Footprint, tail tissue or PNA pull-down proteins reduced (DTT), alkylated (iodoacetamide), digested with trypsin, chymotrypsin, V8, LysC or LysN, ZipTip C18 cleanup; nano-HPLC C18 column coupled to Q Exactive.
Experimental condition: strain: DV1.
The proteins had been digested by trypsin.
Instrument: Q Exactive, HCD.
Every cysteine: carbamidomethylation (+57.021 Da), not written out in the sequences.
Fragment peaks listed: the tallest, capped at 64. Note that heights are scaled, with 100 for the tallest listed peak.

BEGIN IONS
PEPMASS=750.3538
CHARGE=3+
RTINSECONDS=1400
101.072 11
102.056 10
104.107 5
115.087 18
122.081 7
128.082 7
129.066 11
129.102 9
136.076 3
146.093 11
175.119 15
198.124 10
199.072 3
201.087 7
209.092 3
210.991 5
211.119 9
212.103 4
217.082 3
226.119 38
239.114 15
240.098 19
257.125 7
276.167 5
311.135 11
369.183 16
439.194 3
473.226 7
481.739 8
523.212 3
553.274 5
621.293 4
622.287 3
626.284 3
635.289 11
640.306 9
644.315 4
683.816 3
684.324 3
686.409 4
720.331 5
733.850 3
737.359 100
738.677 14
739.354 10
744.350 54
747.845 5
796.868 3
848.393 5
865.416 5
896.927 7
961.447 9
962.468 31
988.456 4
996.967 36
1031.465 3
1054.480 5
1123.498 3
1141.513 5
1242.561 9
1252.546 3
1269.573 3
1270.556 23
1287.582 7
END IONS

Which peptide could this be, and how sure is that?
{"QQAETVREESEPQPSSYQR": "almost certain, 99%"}

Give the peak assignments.
175.12 -> y1 | 553.27 -> y4 | 640.31 -> y5 | 737.36 -> y6 | 369.18 -> y6^2 | 865.42 -> y7 | 962.47 -> y8 | 481.74 -> y8^2 | 796.87 -> y13^2 | 896.93 -> y15^2 | 961.45 -> y16^2 | 996.97 -> y17^2 | 257.13 -> b2 | 1287.58 -> b11 | 720.33 -> y6-17 | 848.39 -> y7-17 | 473.23 -> y8-17^2 | 988.46 -> y17-17^2 | 239.11 -> b2-18 | 240.10 -> b2-17 | 311.14 -> b3-17 | 439.19 -> b4-18 | 1054.48 -> b9-17 | 1141.51 -> b10-17 | 1269.57 -> b11-18 | 1270.56 -> b11-17 | 635.29 -> b11-18^2 | 683.82 -> b12-18^2 | 747.85 -> b13-18^2 | 101.07 -> a1 | 744.35 -> parent-18^3 | 198.12 -> int(PQ-28) | 199.07 -> int(ES-18) | 201.09 -> int(AE) | 217.08 -> int(ES) | 226.12 -> int(PQ) | 102.06 -> imm(E) | 136.08 -> imm(Y) | 684.32 -> b12-18^2 isotope

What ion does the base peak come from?
m/z: 737.359 | Ion: y6 | Description: the last 6 residues (PSSYQR), charge 1+